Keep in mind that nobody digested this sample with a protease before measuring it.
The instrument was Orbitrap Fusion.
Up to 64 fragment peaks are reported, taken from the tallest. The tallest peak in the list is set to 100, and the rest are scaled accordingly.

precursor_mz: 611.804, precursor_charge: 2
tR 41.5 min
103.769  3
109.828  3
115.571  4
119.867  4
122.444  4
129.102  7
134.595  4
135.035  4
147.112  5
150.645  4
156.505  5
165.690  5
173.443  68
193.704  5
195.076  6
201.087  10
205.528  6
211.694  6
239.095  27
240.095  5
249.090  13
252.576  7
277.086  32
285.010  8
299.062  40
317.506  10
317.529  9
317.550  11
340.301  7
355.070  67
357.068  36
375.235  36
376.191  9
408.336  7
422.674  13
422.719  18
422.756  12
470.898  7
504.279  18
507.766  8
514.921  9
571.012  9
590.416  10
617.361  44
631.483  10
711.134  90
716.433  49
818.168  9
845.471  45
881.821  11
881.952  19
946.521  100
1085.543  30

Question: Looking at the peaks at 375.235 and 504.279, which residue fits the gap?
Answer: Observed difference: 129.044. Matching residue: glutamate (E). Residue mass: 129.043.

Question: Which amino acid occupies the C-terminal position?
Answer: Valine, symbol V.

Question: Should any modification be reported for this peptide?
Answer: Yes, oxidation on M1.

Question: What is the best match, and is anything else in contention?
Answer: M[Oxidation]ETEVLETRV, confident

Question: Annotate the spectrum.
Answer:
  249.090 a2
  277.086 b2
  375.235 y3
  504.279 y4
  617.361 y5
  716.433 y6
  845.471 y7
  946.521 y8

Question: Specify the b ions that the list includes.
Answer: b2.

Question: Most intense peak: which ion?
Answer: Peak m/z 946.521 -> y8: the last 8 residues (TEVLETRV), charge 1+.

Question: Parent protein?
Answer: Cleavage stimulation factor subunit 2 tau variant (CSTF2T, Q9H0L4), residues 423 to 432.

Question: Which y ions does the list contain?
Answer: y3, y4, y5, y6, y7 and y8.